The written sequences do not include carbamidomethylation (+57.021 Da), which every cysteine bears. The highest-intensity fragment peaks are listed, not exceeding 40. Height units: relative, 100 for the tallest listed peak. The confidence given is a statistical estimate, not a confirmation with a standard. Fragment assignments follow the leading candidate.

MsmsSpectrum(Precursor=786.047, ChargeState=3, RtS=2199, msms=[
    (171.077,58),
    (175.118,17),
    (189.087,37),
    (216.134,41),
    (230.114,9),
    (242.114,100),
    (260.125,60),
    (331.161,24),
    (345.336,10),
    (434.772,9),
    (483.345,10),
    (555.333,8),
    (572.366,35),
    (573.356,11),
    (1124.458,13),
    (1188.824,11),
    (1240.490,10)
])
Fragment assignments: 175.118 is y1, 572.366 is y4, 189.087 is b2, 260.125 is b3, 331.161 is b4, 555.333 is y4-NH3, 171.077 is b2-H2O, 242.114 is b3-H2O, 216.134 is int(SK), 230.114 is int(AAS)
Proposed sequence: STAASKDAVEDGNNAHTDQRLR, 0.60; else something unlisted, 0.40
Precursor neutral mass: 2355.119 Da

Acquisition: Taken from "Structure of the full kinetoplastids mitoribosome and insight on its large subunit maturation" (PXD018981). The study covers Leishmania tarentolae and Trypanosoma cruzi cruzi. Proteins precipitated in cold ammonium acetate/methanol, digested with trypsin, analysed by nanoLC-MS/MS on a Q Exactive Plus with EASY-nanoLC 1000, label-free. The proteins were cleaved with trypsin. Fragment ions were generated by HCD.